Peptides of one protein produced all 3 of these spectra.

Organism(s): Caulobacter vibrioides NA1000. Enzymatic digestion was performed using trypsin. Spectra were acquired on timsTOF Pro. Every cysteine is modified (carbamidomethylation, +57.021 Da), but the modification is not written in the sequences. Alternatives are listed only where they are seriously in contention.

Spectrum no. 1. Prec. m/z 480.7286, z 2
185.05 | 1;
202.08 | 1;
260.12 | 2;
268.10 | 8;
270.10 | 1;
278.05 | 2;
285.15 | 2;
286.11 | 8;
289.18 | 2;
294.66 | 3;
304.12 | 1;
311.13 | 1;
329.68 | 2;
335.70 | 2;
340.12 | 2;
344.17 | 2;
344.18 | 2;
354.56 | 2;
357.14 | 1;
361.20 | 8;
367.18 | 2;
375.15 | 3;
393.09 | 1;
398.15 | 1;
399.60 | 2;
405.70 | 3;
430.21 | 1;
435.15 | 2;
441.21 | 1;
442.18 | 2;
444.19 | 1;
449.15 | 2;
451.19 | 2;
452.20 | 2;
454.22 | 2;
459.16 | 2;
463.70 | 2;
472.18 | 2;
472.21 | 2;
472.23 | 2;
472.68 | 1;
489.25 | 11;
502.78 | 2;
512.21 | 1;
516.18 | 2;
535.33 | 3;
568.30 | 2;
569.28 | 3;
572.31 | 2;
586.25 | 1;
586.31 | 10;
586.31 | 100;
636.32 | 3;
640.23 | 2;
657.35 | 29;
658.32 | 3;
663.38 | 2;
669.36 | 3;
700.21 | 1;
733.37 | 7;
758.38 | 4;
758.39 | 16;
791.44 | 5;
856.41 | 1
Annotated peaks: {"y2 +WR": 361.20, "y3 +Q": 489.25, "y4 +P": 586.31, "y5 +A": 657.35, "y6 +T": 758.39, "b3 +DST": 304.12, "b4 +A": 375.15, "b5 +P": 472.21, "y2-17": 344.17, "y3-17": 472.23, "y4-18": 568.30, "y4-17": 569.28, "y4-17^2+": 285.15, "b2-18": 185.05, "b3-18": 286.11, "b4-18": 357.14, "internal-STA": 260.12}
Assignment: DSTAPQWR 99%

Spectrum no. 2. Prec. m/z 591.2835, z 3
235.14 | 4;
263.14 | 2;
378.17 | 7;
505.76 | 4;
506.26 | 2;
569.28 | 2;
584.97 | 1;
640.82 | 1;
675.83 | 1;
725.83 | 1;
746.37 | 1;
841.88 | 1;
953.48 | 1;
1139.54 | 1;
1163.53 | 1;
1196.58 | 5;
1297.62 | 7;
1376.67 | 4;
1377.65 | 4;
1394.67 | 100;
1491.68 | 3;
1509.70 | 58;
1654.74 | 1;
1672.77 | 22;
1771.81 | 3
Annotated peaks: {"y5": 569.28, "y8 +IRD": 953.48, "y9^2+ +G": 505.76, "y10 +E": 1139.54, "y11 +G": 1196.58, "y12 +T": 1297.62, "y13 +P": 1394.67, "y14 +D": 1509.70, "y15 +Y": 1672.77, "b2 +VY": 263.14, "b3 +D": 378.17, "y13-18": 1376.67, "y13-17": 1377.65, "y14-18": 1491.68, "y15-18": 1654.74, "a2": 235.14}
Assignment: VYDPTGEGIRDAHEGR 99%

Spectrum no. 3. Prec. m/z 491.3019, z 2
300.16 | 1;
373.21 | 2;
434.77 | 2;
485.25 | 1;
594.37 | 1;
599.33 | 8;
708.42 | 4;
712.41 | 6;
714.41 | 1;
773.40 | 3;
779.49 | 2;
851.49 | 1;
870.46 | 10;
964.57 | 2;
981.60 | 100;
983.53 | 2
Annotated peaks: {"y5": 599.33, "y5^2+": 300.16, "y6 +L": 712.41, "b5": 594.37, "b6 +N": 708.42, "y4-17": 485.25, "y7-17": 851.49, "precursor": 981.60}
Assignment: LRLPNNVR 99%

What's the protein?
Poly(A) polymerase/tRNA-nucleotidyltransferase (CCNA_00413, A0A0H3C6S6).

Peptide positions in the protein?
VYDPTGEGIRDAHEGR (139-154), LRLPNNVR (287-294), DSTAPQWR (342-349).

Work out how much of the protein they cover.
8%, that is 32 of 417 residues.